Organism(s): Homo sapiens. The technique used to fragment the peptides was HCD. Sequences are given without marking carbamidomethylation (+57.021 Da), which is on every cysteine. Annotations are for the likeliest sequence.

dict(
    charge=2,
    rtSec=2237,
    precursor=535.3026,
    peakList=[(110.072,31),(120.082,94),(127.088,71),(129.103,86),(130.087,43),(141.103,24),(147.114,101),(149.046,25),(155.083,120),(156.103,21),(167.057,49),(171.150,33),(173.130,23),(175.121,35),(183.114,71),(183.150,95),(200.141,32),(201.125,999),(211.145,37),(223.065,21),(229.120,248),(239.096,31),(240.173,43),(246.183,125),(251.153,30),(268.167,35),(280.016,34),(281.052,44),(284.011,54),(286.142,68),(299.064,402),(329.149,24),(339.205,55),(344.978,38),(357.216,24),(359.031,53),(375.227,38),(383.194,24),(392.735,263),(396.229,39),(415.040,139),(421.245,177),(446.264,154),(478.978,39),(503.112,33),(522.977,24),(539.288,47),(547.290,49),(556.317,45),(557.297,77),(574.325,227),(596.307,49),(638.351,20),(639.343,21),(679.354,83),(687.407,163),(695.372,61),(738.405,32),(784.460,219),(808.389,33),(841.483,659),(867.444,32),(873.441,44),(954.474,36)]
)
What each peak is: a2 = 201.125 | y8 = 841.483 | y7 2+ = 392.735 | b2 = 229.120 | y5 = 574.325 | y7 = 784.460 | y8 2+ = 421.245 | y6 = 687.407 | y4 = 446.264 | y2 = 246.183 | int. GP = 155.083 | y1 = 147.114 | int. PI-CO = 183.150 | y1-H2O = 129.103 | y5-NH3 = 557.297 | int. GP-CO = 127.088 | b3 = 286.142 | b7 = 695.372 | int. PIQ = 339.205 | int. PIQAE = 539.288 | y5-H2O = 556.317 | y1-NH3 = 130.087 | int. GPIQ = 396.229 | y3 = 375.227 | int. PI = 211.145 | int. LGP = 268.167 | y3-H2O = 357.216 | b4 = 383.194 | int. QAE = 329.149 | int. PIQAEV = 638.351
ID: N(+0.98)LGPIQAEVK (prob. 99%)
Modified residues: deamidation on N1
Formula: C47H80N12O16
Calculated monoisotopic mass: 1068.5815 Da
Error: +8.5 ppm
Protein's organism: Homo sapiens
Precursor neutral mass: 1068.591 Da
Order not shown by the fragments: N1-L2